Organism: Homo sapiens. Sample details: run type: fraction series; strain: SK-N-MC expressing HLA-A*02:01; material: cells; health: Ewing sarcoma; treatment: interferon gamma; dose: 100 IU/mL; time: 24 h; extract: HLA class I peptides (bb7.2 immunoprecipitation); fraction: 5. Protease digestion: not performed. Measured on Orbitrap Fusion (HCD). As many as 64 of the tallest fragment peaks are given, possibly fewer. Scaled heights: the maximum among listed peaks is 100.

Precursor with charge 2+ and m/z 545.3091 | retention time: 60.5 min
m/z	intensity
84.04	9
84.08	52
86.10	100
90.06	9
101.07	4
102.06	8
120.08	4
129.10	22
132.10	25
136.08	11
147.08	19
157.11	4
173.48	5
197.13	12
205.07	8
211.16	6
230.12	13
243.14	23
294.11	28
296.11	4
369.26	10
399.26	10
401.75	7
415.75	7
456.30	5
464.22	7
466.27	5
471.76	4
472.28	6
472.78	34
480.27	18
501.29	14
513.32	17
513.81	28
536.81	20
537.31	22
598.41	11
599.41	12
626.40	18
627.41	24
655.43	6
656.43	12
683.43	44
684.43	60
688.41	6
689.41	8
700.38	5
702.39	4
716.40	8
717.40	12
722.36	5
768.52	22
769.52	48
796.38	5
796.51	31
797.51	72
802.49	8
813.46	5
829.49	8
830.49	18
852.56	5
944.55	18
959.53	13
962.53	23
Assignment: RVLSGLGLM(ox)GA 0.99
PTMs: oxidation on M9 | Chemical formula: C46H84N14O14S | Calculated monoisotopic mass: 1088.6012 Da | Error: +2.2 ppm | Matched intensity: 32% | Neutral mass: 1088.604 Da | Stretches of unproven order: R1-L3
Fragment assignments: 90.06: y1, 147.08: y2, 294.11: y3, 464.22: y5, 369.26: b3, 456.30: b4, 513.32: b5, 626.40: b6, 683.43: b7, 796.51: b8, 472.28: b9++, 230.12: y3-CH4SO, 598.41: a6, 655.43: a7, 768.52: a8, 86.10: imm(L/I)